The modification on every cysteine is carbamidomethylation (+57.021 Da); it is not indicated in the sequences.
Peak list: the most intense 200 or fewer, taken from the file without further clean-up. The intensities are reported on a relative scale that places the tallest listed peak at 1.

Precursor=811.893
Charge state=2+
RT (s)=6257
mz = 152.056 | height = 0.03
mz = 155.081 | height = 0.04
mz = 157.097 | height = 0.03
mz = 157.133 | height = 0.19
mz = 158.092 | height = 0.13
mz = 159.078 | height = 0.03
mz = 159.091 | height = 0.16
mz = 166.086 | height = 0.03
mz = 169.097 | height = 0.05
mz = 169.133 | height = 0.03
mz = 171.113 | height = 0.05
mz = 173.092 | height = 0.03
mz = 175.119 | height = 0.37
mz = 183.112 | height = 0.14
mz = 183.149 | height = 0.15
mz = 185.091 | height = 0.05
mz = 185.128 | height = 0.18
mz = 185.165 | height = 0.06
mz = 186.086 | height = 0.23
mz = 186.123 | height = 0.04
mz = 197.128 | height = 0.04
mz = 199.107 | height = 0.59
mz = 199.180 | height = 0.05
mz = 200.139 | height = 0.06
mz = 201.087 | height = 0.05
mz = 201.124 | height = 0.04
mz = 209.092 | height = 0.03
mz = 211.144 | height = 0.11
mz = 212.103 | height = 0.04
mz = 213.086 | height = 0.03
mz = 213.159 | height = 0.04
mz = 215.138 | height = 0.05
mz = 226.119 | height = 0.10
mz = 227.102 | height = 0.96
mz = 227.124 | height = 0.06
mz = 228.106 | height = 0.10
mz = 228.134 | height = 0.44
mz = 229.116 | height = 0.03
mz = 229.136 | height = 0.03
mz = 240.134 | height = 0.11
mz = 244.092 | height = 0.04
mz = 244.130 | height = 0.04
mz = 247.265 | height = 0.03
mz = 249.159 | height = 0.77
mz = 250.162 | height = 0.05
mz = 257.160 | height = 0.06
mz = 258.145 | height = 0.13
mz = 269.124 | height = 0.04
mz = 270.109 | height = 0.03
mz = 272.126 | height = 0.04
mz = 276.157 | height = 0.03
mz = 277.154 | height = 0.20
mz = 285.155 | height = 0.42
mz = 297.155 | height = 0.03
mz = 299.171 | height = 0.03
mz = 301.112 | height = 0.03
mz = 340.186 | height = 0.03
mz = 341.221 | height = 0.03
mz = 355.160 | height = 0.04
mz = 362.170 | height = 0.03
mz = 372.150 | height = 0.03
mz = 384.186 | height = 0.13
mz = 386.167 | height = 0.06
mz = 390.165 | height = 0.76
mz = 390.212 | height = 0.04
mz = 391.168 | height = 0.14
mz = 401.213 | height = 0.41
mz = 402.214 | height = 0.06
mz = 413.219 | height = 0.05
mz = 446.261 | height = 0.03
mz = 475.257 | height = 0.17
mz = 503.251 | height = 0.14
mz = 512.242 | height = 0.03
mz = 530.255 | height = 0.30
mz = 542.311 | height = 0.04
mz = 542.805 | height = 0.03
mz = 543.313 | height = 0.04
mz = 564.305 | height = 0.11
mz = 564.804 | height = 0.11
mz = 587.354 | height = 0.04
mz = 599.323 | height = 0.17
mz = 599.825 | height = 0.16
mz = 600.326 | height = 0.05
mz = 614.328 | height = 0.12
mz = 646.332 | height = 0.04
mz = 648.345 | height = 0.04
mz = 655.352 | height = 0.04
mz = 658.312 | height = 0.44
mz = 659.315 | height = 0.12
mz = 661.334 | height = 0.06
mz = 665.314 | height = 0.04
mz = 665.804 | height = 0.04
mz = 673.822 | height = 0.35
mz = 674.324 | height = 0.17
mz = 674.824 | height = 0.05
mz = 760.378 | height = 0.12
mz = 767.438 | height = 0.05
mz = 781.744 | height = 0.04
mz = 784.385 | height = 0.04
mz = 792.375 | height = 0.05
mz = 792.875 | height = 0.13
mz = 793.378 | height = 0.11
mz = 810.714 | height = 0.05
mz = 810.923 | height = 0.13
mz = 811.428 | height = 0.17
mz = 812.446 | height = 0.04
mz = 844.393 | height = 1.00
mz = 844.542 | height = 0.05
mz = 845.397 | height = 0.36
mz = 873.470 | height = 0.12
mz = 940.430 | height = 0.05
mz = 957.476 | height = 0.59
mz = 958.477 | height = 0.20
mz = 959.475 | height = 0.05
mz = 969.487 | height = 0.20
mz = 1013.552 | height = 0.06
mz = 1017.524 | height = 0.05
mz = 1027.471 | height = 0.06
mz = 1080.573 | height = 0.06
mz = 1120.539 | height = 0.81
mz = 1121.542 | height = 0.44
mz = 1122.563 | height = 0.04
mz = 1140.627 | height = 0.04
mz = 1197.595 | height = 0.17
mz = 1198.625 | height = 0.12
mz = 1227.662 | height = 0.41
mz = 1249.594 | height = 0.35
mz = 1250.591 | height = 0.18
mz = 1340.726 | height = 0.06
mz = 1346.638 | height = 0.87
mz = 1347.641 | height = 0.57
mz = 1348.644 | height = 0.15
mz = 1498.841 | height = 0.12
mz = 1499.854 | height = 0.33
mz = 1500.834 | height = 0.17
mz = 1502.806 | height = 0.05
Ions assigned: {"175.12": "y1", "401.21": "y3", "530.26": "y4", "658.31": "y5", "844.39": "y6", "957.48": "y7", "1120.54": "y8", "1346.64": "y10", "673.82": "y10^2", "277.15": "b2", "503.25": "b4", "158.09": "y1-17", "384.19": "y3-17", "512.24": "y4-18", "665.31": "y10-17^2", "249.16": "a2", "475.26": "a4", "183.15": "int(LP-28)", "199.11": "int(PE-28)", "209.09": "int(PE-18)", "211.14": "int(LP)", "227.10": "int(PE)", "340.19": "int(LPE)", "355.16": "int(QEP)", "390.17": "int(PEY)", "159.09": "Imm-W", "228.11": "int(PE) isotope", "250.16": "a2 isotope", "391.17": "int(PEY) isotope", "402.21": "y3 isotope", "659.32": "y5 isotope", "674.32": "y10^2 isotope", "674.82": "y10^2 2nd isotope", "845.40": "y6 isotope", "958.48": "y7 isotope", "959.48": "y7 2nd isotope", "1121.54": "y8 isotope", "1347.64": "y10 isotope", "1348.64": "y10 2nd isotope"}
Best match: YLPEYLWQEPER, probability 99%
Formula: C77H107N17O22
Matched intensity: 59%
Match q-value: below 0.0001
Source protein: Glycosyl transferase, group 1 family protein (SPO0554, Q5LVZ0)
Position in protein: 63-74
Species: Ruegeria pomeroyi
Neutral mass: 1621.771 Da

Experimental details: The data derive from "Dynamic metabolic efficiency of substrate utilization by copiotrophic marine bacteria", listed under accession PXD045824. The study's record names Alteromonas macleodii and Ruegeria pomeroyi DSS-3. Sample details: strain: DSS-3; material: cells; medium: acetate. Enzyme: trypsin. Acquired on Orbitrap Fusion.